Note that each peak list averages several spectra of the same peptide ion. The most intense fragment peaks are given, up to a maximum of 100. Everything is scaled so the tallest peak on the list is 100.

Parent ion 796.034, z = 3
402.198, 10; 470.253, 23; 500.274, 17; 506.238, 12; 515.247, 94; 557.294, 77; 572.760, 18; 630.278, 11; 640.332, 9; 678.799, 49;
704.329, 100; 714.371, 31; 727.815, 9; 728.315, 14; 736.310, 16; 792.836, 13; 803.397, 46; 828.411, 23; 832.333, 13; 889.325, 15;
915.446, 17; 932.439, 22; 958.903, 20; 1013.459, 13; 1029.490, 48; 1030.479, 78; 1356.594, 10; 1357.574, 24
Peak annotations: y4 = 500.274, y5 +G = 557.294, y6 +M[Oxidation] = 704.329, y7 +V = 803.397, y7²⁺ = 402.198, y8 +E = 932.439, y9 +P = 1029.490, y9²⁺ = 515.247, y10²⁺ +D = 572.760, y11²⁺ +D = 630.278, y12 +P = 1356.594, y12²⁺ = 678.799, y13²⁺ +D = 736.310, y17²⁺ = 958.903, b5 = 470.253, b7 +PF = 714.371, b8 +N = 828.411, b9 +S = 915.446, b10 +D = 1030.479, b13 +PDD = 1357.574, y6-CH4SO = 640.332, y9-H2O²⁺ = 506.238
Suggested sequence: VVVGDPFNSDPDDPEVM[Oxidation]GPEVR
Posterior probability: 0.99
Elemental formula: C102H156N26O38S; Cleavages seen: 13 of 21; Order not shown by the fragments: V1-D5, P6-F7, P19-R22

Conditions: Sample: Zea mays. Note that fragmentation was by CID.